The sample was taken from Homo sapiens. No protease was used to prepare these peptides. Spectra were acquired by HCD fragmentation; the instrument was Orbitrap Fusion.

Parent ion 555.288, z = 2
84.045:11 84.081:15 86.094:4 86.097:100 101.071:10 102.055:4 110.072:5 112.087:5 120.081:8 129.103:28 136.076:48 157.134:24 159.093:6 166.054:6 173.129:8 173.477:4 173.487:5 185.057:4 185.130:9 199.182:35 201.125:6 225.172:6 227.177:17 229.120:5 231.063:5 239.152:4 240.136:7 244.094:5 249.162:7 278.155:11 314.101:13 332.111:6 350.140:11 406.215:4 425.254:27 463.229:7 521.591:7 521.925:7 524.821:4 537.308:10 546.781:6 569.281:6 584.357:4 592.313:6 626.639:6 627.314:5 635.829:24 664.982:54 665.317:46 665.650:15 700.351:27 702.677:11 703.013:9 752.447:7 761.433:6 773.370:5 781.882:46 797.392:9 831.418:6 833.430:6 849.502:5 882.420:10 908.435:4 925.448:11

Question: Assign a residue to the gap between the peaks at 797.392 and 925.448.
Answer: Measured gap 128.056 versus residue mass 128.059: a match to glutamine (Q).

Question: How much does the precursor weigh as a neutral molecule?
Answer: 1108.561 Da, the result of (m/z minus 1.00728) times 2.

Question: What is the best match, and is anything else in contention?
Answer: ALQDLYQKM
ID confidence: high

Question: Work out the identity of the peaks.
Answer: {"278.155": "y2", "406.215": "y3", "569.281": "y4", "797.392": "y6", "925.448": "y7", "463.229": "y7++", "185.130": "b2", "157.134": "a2", "546.781": "p-NH3++", "84.045": "imm. Q-NH3", "84.081": "imm. K-NH3", "86.097": "imm. L/I", "101.071": "imm. Q", "136.076": "imm. Y"}